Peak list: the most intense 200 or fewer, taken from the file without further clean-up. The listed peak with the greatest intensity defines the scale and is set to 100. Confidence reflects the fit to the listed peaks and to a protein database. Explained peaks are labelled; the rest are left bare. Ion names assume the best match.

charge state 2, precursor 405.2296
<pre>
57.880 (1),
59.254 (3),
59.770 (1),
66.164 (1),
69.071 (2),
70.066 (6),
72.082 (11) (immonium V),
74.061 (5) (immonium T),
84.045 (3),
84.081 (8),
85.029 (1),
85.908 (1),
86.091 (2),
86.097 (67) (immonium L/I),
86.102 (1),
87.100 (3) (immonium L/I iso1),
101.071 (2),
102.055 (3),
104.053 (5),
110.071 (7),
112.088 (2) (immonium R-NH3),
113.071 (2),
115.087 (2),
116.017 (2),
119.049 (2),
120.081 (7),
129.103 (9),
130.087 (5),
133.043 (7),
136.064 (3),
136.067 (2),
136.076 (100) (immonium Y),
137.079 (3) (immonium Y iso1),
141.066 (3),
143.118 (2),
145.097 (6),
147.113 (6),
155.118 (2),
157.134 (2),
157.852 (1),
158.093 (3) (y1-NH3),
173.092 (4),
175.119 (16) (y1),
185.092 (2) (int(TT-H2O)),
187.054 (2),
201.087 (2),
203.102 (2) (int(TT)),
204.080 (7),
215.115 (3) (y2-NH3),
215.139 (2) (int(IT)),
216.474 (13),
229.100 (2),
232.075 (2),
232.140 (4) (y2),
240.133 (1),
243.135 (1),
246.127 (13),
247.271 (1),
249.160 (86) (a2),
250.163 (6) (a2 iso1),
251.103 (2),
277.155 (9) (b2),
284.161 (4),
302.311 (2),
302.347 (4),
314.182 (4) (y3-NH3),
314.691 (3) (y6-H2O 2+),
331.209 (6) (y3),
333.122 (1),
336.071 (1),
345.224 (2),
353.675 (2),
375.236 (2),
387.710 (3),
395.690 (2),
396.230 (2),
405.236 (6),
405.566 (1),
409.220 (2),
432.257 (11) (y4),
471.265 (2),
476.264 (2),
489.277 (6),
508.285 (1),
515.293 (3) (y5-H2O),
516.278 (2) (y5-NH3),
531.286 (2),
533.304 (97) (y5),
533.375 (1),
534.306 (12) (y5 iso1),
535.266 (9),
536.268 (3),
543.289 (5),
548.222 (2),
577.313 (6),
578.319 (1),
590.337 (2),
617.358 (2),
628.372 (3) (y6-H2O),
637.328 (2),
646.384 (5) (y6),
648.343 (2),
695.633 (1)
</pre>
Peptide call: YITTVGR (99%)
PTMs: none | Chemical formula: C36H60N10O11 | Calculated mass: 808.4443 Da | Precursor mass error: +0.4 ppm | Intensity explained: 66% | Neutral mass: 808.445 Da
Probable second peptide in the scan: C(+57.02)ATMGIR (2+), giving 232.075 b2; 333.122 b3; 345.224 y3; 476.264 y4; 577.313 y5

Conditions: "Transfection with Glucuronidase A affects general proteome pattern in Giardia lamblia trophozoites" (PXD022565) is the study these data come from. The sample was taken from Giardia duodenalis assemblage B. Sample details: strain: WBC6; material: trophozoites; genotype: wild type (untransfected); medium: modified TYI-S-33. Proteolysis: trypsin. Measured on Q Exactive HF (HCD).